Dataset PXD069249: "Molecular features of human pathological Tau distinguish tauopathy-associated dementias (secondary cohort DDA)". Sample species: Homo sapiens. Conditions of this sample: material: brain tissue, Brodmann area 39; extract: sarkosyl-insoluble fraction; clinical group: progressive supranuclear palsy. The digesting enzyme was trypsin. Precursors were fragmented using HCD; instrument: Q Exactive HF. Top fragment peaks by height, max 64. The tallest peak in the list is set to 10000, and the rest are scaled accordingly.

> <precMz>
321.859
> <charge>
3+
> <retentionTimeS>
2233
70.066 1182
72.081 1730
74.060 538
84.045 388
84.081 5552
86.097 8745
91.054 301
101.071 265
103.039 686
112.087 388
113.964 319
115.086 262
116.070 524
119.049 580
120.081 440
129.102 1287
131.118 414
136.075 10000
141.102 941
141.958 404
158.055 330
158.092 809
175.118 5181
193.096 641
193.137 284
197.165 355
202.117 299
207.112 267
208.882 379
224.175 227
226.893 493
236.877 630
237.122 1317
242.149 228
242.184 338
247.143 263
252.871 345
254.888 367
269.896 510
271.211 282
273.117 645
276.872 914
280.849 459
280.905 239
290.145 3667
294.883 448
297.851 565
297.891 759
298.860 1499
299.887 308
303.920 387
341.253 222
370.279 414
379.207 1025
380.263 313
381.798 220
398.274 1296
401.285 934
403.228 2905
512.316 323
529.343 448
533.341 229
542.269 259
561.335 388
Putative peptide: KLVGYLDR (high, 99%)
Modified residues: none
Monoisotopic mass: 962.5549 Da
Share of listed intensity explained: 64%
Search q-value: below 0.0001
Protein: Prosaposin (PSAP, P07602)
Location: 414-421
Peak assignments:
mz,ion
72.081,imm(V)
84.081,imm(K-NH3)
86.097,imm(L/I)
112.087,imm(R-NH3)
136.075,imm(Y)
158.092,y(1)-NH3
175.118,y(1)
202.117,y(3) 2+
224.175,b(2)-H2O
242.184,b(2)
273.117,y(2)-NH3
290.145,y(2)
341.253,b(3)
370.279,a(4)
380.263,b(4)-H2O
398.274,b(4)
403.228,y(3)
533.341,a(5)
561.335,b(5)